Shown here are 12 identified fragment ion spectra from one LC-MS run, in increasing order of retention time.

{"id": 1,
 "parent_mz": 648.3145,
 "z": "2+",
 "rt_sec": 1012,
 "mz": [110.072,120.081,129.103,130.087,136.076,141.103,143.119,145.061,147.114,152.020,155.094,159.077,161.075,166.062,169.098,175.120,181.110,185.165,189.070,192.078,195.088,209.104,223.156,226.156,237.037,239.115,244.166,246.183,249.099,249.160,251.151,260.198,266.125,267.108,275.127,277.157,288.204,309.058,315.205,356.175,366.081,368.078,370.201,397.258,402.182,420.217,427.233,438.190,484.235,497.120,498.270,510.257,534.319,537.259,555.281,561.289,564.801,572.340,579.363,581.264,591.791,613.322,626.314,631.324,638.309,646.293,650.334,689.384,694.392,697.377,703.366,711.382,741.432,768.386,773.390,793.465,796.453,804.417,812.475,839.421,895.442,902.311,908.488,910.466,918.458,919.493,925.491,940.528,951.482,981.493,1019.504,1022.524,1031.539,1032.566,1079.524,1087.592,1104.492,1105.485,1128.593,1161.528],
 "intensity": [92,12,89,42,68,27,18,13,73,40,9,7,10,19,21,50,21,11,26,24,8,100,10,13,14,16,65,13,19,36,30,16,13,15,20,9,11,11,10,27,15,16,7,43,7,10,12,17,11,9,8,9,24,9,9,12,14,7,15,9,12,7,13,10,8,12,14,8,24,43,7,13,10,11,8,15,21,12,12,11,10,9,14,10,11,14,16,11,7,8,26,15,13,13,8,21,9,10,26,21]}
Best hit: SGENDVDYIKR
Confidence: probable
Runners-up: n/a
Assignments:
| m/z | ion |
|---|---|
| 136.076 | imm. Y |
| 145.061 | b2 |
| 175.120 | y1 |
| 579.363 | y4 |
| 694.392 | y5 |
| 793.465 | y6 |
| 908.488 | y7 |
| 1022.524 | y8 |
| 1104.492 | b10-NH3 |

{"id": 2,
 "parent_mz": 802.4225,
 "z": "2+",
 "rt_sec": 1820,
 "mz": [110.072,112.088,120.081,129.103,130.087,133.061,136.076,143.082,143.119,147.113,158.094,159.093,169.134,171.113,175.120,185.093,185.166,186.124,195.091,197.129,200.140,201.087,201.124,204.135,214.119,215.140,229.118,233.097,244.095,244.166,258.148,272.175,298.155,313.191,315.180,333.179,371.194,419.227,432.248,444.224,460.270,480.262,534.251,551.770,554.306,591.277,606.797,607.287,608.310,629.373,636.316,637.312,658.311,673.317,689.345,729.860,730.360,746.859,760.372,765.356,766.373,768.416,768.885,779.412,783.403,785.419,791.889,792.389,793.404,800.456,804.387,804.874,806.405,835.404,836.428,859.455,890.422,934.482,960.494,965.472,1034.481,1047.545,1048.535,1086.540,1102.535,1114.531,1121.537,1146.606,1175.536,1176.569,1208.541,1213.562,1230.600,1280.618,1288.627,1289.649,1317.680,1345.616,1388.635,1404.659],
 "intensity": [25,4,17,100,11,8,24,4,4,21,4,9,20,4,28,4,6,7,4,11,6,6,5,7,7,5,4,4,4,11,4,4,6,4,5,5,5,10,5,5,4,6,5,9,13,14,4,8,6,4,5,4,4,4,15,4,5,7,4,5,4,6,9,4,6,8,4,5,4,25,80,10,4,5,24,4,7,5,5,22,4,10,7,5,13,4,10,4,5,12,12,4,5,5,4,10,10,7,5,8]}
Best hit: KWIESTGIEQVGEK
Confidence: secure
Runners-up: n/a
Assignments:
| m/z | ion |
|---|---|
| 129.103 | y1-H2O |
| 130.087 | y1-NH3 |
| 147.113 | y1 |
| 159.093 | imm. W |
| 258.148 | y2-H2O |
| 298.155 | b2-NH3 |
| 315.180 | b2 |
| 333.179 | y3 |
| 432.248 | y4 |
| 636.316 | y12-H2O^2 |
| 689.345 | y6 |
| 729.860 | y13-NH3^2 |
| 730.360 | y13-NH3^2 13C |
| 785.419 | y7-NH3 |
| 793.404 | precursor-H2O^2 |
| 859.455 | y8 |
| 960.494 | y9 |
| 1047.545 | y10 |
| 1176.569 | y11 |
| 1289.649 | y12 |

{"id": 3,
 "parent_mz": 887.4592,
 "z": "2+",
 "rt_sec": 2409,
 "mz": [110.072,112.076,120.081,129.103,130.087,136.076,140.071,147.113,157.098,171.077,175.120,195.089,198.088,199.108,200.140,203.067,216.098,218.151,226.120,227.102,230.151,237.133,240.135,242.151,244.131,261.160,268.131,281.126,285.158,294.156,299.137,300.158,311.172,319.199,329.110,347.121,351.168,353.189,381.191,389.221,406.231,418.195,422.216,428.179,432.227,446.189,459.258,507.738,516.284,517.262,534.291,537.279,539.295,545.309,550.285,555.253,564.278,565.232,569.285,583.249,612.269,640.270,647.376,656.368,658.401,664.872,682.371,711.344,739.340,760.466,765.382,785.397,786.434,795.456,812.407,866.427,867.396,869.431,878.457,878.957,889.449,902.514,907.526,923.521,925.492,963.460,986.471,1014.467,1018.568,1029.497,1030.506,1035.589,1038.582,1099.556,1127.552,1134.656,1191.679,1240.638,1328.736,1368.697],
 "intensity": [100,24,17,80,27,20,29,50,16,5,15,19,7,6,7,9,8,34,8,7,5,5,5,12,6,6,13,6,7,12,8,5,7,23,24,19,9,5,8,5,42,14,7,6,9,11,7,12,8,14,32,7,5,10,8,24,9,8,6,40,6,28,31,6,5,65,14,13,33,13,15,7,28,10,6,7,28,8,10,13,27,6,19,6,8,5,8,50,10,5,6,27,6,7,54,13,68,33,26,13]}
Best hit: SDSGVHGVQFIIQSTAK
Confidence: secure
Runners-up: n/a
Assignments:
| m/z | ion |
|---|---|
| 110.072 | imm. H |
| 120.081 | imm. F |
| 129.103 | y1-H2O |
| 130.087 | y1-NH3 |
| 147.113 | y1 |
| 157.098 | int GV |
| 195.089 | int HG |
| 198.088 | int QS-H2O |
| 200.140 | y2-H2O |
| 203.067 | b2 |
| 216.098 | int QS |
| 218.151 | y2 |
| 226.120 | int SGV-H2O |
| 237.133 | int VH |
| 242.151 | int IQ |
| 244.131 | int SGV |
| 261.160 | int FI |
| 285.158 | int GVQ |
| 294.156 | int GVH |
| 319.199 | y3 |
| 329.110 | b4-H2O |
| 347.121 | b4 |
| 381.191 | int SGVH |
| 389.221 | int QFI |
| 406.231 | y4 |
| 418.195 | a5 |
| 422.216 | int HGVQ |
| 428.179 | b5-H2O |
| 432.227 | int GVQF |
| 446.189 | b5 |
| 507.738 | b10^2 |
| 516.284 | y5-H2O |
| 517.262 | y5-NH3 |
| 534.291 | y5 |
| 555.253 | a6 |
| 564.278 | b11^2 |
| 583.249 | b6 |
| 640.270 | b7 |
| 647.376 | y6 |
| 664.872 | y12^2 |
| 711.344 | a8 |
| 739.340 | b8 |
| 760.466 | y7 |
| 786.434 | y15^2 |
| 867.396 | b9 |
| 878.457 | precursor-H2O^2 |
| 878.957 | precursor-NH3^2 |
| 907.526 | y8 |
| 986.471 | a10 |
| 1014.467 | b10 |
| 1018.568 | y9-NH3 |
| 1035.589 | y9 |
| 1099.556 | a11 |
| 1127.552 | b11 |
| 1134.656 | y10 |
| 1191.679 | y11 |
| 1240.638 | b12 |
| 1328.736 | y12 |
| 1368.697 | b13 |

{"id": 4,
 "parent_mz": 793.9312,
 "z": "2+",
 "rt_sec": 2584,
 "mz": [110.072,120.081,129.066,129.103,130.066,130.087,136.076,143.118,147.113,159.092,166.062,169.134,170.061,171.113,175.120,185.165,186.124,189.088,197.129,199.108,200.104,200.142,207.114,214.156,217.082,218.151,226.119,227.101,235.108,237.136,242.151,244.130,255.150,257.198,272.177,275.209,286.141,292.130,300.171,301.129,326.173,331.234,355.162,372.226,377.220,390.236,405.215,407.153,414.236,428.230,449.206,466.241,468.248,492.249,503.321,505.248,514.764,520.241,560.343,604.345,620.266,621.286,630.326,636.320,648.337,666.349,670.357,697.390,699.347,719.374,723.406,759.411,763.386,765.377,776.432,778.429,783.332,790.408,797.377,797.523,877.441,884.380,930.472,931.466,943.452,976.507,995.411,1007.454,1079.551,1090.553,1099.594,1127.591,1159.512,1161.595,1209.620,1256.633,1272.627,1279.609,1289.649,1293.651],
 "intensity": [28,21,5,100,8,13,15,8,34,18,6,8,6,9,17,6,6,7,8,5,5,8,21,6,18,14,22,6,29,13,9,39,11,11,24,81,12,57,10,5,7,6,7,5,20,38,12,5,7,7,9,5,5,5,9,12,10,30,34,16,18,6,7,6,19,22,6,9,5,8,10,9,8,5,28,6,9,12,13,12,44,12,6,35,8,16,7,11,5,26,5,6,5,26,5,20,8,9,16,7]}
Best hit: GVLREDFNPVEIAK
Confidence: secure
Runners-up: n/a
Assignments:
| m/z | ion |
|---|---|
| 120.081 | imm. F |
| 129.103 | a2 |
| 130.087 | y1-NH3 |
| 147.113 | y1 |
| 200.142 | y2-H2O |
| 218.151 | y2 |
| 326.173 | int PVE |
| 331.234 | y3 |
| 466.241 | b8^2 |
| 514.764 | b9^2 |
| 670.357 | b6 |
| 931.466 | b8 |
| 1099.594 | a10 |
| 1127.591 | b10 |
| 1161.595 | y10 |
| 1256.633 | b11 |

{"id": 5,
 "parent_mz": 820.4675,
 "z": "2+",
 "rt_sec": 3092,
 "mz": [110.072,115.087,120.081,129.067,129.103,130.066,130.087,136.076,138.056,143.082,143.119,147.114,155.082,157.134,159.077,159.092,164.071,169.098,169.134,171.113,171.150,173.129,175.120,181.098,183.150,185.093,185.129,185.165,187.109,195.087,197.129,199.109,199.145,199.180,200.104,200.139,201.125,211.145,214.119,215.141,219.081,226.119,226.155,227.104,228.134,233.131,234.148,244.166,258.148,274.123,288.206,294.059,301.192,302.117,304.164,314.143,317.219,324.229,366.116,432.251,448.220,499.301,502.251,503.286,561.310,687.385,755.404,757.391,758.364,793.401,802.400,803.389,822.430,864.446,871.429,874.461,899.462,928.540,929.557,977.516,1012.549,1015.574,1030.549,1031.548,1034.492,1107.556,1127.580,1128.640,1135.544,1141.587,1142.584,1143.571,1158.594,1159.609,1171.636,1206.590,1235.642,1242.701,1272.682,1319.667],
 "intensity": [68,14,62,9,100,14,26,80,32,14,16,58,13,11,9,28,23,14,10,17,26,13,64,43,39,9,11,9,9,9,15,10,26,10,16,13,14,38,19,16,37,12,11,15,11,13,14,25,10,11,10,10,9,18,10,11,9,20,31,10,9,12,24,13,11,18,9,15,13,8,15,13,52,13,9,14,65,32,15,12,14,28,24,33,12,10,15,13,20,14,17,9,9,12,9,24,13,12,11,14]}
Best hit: VVAQNLSPELTLVEK
Confidence: probable
Runners-up: VVAQNISPELTLVEK (outside chance)
Assignments (best match):
| m/z | ion |
|---|---|
| 129.103 | y1-H2O |
| 130.087 | y1-NH3 |
| 147.114 | y1 |
| 171.150 | a2 |
| 199.145 | b2 |
| 258.148 | y2-H2O |
| 928.540 | y8 |
| 1015.574 | y9 |
| 1242.701 | y11 |

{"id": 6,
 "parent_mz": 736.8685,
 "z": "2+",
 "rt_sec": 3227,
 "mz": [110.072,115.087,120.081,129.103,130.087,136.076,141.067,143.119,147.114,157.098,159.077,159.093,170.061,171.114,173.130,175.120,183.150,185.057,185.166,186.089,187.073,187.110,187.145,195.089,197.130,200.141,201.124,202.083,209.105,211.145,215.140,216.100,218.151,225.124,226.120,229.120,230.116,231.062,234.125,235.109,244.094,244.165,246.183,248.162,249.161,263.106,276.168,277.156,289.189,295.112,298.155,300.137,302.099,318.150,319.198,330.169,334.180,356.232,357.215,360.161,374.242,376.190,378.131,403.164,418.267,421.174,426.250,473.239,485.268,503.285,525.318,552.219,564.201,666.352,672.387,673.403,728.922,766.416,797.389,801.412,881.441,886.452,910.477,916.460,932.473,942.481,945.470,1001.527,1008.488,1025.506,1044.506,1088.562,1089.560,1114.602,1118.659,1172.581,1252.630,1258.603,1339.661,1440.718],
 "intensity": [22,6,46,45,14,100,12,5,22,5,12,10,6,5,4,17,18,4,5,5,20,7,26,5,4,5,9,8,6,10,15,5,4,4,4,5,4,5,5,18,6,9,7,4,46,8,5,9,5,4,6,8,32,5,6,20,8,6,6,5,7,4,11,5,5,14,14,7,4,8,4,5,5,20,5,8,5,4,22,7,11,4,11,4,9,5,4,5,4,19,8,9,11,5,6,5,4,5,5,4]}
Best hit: TLDVYDGTSNFLK
Confidence: probable
Runners-up: n/a
Assignments:
| m/z | ion |
|---|---|
| 120.081 | imm. F |
| 129.103 | y1-H2O |
| 130.087 | y1-NH3 |
| 136.076 | imm. Y |
| 147.114 | y1 |
| 187.145 | a2 |
| 197.130 | b2-H2O |
| 215.140 | b2 |
| 330.169 | b3 |
| 766.416 | y7 |
| 881.441 | y8 |
| 1044.506 | y9 |
| 1258.603 | y11 |

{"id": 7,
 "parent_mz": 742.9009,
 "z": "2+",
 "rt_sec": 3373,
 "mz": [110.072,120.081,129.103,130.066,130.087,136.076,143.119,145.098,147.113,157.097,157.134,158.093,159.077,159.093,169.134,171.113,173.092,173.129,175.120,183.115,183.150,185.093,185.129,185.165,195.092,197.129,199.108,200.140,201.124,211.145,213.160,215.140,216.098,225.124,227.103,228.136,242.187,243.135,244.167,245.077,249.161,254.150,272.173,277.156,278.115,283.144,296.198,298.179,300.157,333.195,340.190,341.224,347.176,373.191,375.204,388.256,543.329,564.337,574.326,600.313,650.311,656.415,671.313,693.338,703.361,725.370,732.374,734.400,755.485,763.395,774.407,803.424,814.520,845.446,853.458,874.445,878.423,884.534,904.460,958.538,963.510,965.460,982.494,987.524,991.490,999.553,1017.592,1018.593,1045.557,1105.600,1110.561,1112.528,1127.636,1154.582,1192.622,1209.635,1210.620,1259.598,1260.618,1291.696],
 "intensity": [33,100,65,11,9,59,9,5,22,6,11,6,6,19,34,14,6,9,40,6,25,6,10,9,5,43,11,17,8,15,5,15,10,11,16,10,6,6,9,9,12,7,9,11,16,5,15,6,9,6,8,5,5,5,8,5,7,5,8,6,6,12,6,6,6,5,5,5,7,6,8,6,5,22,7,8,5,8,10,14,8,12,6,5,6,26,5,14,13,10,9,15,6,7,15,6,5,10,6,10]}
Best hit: EDLKDEVLASIPR
Confidence: probable
Runners-up: n/a
Assignments:
| m/z | ion |
|---|---|
| 158.093 | y1-NH3 |
| 175.120 | y1 |
| 245.077 | b2 |
| 272.173 | y2 |
| 543.329 | y5 |
| 564.337 | y10^2 |
| 656.415 | y6 |
| 734.400 | precursor-NH3^2 |
| 755.485 | y7 |
| 884.534 | y8 |
| 999.553 | y9 |
| 1127.636 | y10 |

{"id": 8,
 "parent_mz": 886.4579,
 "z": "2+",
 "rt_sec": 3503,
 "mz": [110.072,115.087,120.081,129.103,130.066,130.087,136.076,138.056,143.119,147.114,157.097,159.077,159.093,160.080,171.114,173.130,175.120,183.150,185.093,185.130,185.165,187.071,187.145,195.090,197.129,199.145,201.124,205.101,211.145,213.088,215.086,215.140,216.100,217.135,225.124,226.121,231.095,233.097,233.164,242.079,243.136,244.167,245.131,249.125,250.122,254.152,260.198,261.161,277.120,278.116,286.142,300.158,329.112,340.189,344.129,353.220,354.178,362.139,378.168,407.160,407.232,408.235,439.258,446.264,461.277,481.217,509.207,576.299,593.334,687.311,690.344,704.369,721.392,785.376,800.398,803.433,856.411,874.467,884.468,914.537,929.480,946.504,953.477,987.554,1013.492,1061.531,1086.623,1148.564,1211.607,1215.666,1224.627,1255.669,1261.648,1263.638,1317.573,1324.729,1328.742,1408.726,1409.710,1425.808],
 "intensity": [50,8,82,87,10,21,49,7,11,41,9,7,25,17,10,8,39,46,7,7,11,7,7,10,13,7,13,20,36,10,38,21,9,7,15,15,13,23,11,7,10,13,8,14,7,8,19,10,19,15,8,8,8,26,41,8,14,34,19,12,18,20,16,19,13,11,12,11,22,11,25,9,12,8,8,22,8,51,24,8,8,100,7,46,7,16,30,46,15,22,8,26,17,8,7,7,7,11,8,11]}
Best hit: GDSSPLEVIAINDTGGVK
Confidence: secure
Runners-up: n/a
Assignments:
| m/z | ion |
|---|---|
| 129.103 | y1-H2O |
| 130.087 | y1-NH3 |
| 147.114 | y1 |
| 242.079 | b3-H2O |
| 329.112 | b4-H2O |
| 461.277 | y5 |
| 576.299 | y6 |
| 690.344 | y7 |
| 785.376 | b8 |
| 803.433 | y8 |
| 874.467 | y9 |
| 987.554 | y10 |
| 1086.623 | y11 |
| 1215.666 | y12 |
| 1328.742 | y13 |
| 1425.808 | y14 |

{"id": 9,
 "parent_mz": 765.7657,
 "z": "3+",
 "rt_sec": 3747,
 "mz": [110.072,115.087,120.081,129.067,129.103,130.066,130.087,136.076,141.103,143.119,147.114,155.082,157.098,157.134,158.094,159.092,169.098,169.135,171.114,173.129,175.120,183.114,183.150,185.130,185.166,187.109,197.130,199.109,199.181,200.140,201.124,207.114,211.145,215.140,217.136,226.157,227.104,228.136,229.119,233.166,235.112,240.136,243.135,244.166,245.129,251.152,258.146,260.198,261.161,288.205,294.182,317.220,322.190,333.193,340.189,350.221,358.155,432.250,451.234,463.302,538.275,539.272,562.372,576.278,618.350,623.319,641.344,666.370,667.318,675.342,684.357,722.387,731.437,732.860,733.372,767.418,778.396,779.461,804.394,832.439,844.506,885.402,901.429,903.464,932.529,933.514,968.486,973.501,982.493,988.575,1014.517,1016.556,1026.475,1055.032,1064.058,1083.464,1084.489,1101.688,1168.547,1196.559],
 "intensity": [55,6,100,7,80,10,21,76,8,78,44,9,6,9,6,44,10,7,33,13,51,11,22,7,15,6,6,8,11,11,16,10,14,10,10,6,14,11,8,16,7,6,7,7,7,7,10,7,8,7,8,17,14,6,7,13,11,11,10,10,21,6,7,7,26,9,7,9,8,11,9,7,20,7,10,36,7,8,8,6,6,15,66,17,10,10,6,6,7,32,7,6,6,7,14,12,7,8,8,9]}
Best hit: VLHLVKPFLSFLPEVQSADR
Confidence: probable
Runners-up: n/a
Assignments:
| m/z | ion |
|---|---|
| 110.072 | imm. H |
| 120.081 | imm. F |
| 158.094 | y1-NH3 |
| 175.120 | y1 |
| 185.166 | a2 |
| 340.189 | int LPE |
| 350.221 | b3 |
| 463.302 | b4 |
| 562.372 | b5 |
| 576.278 | y5 |
| 675.342 | y6 |
| 804.394 | y7 |
| 901.429 | y8 |
| 1014.517 | y9 |

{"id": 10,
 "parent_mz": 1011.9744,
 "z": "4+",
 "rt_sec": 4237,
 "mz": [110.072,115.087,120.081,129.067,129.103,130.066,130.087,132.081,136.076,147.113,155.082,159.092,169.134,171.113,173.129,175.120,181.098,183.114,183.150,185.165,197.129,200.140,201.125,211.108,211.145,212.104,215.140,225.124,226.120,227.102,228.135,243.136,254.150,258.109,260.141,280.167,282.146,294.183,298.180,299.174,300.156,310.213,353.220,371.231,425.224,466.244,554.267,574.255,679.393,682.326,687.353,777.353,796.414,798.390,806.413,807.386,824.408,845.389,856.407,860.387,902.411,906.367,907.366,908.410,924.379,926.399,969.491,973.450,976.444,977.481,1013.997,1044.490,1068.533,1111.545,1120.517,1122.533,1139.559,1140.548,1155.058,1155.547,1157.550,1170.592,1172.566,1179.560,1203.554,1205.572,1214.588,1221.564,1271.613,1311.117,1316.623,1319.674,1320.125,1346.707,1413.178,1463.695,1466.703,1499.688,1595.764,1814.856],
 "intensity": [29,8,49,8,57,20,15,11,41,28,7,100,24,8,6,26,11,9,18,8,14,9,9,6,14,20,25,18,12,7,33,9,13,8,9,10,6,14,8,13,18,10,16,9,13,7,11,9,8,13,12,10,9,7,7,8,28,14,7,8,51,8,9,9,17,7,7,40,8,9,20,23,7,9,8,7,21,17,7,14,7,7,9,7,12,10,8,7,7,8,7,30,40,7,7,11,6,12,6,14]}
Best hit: LNATTEM(ox)M(ox)PVTWPNFTNIHPFAPTEQAAGYQEMFK
Confidence: secure
Runners-up: n/a
Assignments:
| m/z | ion |
|---|---|
| 110.072 | imm. H |
| 120.081 | imm. F |
| 129.067 | int AG |
| 129.103 | y1-H2O |
| 130.087 | y1-NH3 |
| 136.076 | imm. Y |
| 147.113 | y1 |
| 159.092 | imm. W |
| 169.134 | int PV-CO |
| 173.129 | int VT-CO |
| 183.114 | int VT-H2O |
| 197.129 | int PV |
| 200.140 | a2 |
| 201.125 | int VT |
| 211.108 | b2-NH3 |
| 212.104 | int PN |
| 228.135 | b2 |
| 258.109 | int EQ |
| 280.167 | int PVT-H2O |
| 282.146 | b3-NH3 |
| 294.183 | y2 |
| 298.180 | int PVT |
| 299.174 | b3 |
| 425.224 | y3 |
| 466.244 | int TNIH |
| 554.267 | y4 |
| 682.326 | y5 |
| 687.353 | int PNFTNI |
| 777.353 | b7 |
| 845.389 | y6 |
| 860.387 | b8-CH4SO |
| 902.411 | y7 |
| 906.367 | b8-H2O |
| 907.366 | b8-NH3 |
| 924.379 | b8 |
| 973.450 | y8 |
| 1044.490 | y9 |
| 1120.517 | b10 |
| 1140.548 | y20^2 |
| 1155.547 | b20-H2O^2 |
| 1157.550 | b11-CH4SO |
| 1203.554 | b11-H2O |
| 1205.572 | y21-NH3^2 |
| 1221.564 | b11 |
| 1311.117 | y23-NH3^2 |
| 1499.688 | y13 |
| 1814.856 | y16 |

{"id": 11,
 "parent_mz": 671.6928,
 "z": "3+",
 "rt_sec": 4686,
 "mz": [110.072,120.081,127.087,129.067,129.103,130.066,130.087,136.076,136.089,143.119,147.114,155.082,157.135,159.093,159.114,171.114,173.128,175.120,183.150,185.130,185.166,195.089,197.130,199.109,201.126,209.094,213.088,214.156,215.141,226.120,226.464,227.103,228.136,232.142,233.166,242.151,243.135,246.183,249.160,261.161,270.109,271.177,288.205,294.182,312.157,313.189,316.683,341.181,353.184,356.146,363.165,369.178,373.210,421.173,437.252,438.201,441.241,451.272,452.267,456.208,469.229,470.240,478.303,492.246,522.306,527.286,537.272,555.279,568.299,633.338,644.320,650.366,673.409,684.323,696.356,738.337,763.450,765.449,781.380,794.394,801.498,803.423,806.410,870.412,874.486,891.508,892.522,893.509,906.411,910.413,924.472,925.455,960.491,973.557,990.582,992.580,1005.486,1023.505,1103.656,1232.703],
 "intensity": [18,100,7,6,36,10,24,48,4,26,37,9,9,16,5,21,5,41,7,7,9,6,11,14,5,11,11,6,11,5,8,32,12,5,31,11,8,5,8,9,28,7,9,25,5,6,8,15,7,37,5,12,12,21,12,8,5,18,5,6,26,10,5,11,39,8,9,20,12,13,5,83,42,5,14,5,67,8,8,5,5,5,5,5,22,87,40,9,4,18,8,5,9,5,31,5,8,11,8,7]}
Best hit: GPDVSVPEELVQIQAYLR
Confidence: secure
Runners-up: n/a
Assignments:
| m/z | ion |
|---|---|
| 127.087 | a2 |
| 136.076 | imm. Y |
| 155.082 | b2 |
| 175.120 | y1 |
| 270.109 | b3 |
| 271.177 | y2-NH3 |
| 288.205 | y2 |
| 312.157 | int PDV |
| 313.189 | int IQA |
| 341.181 | a4 |
| 356.146 | int PEE |
| 363.165 | int QAY |
| 369.178 | b4 |
| 438.201 | b5-H2O |
| 451.272 | y3 |
| 456.208 | b5 |
| 469.229 | int PEEL |
| 522.306 | y4 |
| 527.286 | a6 |
| 537.272 | b6-H2O |
| 555.279 | b6 |
| 568.299 | int PEELV |
| 633.338 | y5-NH3 |
| 650.366 | y5 |
| 696.356 | int PEELVQ |
| 763.450 | y6 |
| 781.380 | b8 |
| 874.486 | y7-NH3 |
| 891.508 | y7 |
| 910.413 | b9 |
| 973.557 | y8-NH3 |
| 990.582 | y8 |
| 1005.486 | b10-H2O |
| 1023.505 | b10 |
| 1103.656 | y9 |
| 1232.703 | y10 |

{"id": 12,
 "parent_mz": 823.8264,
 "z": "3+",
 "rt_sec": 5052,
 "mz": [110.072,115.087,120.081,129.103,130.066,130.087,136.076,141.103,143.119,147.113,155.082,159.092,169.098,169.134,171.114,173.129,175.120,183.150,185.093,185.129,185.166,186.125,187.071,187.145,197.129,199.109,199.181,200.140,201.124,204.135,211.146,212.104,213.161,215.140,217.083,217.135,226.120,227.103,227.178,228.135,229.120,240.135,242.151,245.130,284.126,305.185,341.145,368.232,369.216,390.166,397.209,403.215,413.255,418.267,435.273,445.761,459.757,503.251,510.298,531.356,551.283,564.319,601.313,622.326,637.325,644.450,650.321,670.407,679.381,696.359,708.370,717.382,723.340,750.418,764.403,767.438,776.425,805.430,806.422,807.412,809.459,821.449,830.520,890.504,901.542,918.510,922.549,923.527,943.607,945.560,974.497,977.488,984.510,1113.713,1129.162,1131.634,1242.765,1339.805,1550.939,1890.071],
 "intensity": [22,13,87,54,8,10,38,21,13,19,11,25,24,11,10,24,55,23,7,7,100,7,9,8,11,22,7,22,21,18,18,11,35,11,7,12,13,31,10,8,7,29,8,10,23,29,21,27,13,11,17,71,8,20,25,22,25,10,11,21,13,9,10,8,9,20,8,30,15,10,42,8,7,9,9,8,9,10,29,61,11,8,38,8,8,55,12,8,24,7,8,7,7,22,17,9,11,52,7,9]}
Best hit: VLPAAKPGGEPLPEGLLWLLLTGK
Confidence: probable
Runners-up: n/a
Assignments:
| m/z | ion |
|---|---|
| 129.103 | y1-H2O |
| 130.087 | y1-NH3 |
| 147.113 | y1 |
| 159.092 | imm. W |
| 185.166 | a2 |
| 186.125 | y2-H2O |
| 201.124 | y4-NH3^2 |
| 204.135 | y2 |
| 212.104 | int PGG |
| 213.161 | b2 |
| 240.135 | int PAA |
| 284.126 | int GEP |
| 305.185 | y3 |
| 341.145 | int PGGE |
| 368.232 | int PAAK |
| 397.209 | int GEPL |
| 413.255 | int LLW |
| 418.267 | y4 |
| 510.298 | int PEGLL |
| 531.356 | y5 |
| 551.283 | int PGGEPL |
| 644.450 | y6 |
| 670.407 | y12^2 |
| 830.520 | y7 |
| 943.607 | y8 |
| 945.560 | y18^2 |
| 1113.713 | y10 |
| 1129.162 | y22^2 |
| 1242.765 | y11 |
| 1339.805 | y12 |
| 1890.071 | y18 |

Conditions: Proteins were digested with trypsin. MS2 fragmentation method: HCD.